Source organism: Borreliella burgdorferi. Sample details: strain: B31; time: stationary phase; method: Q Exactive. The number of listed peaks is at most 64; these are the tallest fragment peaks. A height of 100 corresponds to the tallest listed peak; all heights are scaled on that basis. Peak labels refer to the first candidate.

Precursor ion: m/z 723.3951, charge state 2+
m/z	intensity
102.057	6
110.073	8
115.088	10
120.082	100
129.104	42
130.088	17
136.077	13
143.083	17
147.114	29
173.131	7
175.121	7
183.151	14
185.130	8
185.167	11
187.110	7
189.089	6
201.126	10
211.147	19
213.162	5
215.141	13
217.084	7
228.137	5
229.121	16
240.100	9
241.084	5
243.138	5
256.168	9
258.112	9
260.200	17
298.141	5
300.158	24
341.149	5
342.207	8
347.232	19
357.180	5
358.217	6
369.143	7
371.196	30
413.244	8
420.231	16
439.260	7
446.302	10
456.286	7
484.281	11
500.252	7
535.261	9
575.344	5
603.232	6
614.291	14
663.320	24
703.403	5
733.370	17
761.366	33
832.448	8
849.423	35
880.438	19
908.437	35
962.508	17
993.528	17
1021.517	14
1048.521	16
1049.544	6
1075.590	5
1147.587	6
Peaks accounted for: 147.114: y1, 260.200: y2, 420.231: y3, 535.261: y4, 663.320: y6, 849.423: y8, 962.508: y9, 1075.590: y10, 143.083: b2, 256.168: b3, 371.196: b4, 484.281: b5, 129.104: y1-H2O, 130.088: y1-NH3, 115.088: a2, 456.286: a5, 228.137: internal-VGA, 300.158: internal-ALD, 342.207: internal-LDL, 413.244: internal-ALDL
Interpretation: AALDLISVGADC(+57.02)LK
Probability correct: 99%
Modified residues: carbamidomethylation on C12
Calculated monoisotopic mass: 1444.7596 Da
Matched intensity: 38%
Bonds covered: 10 of 13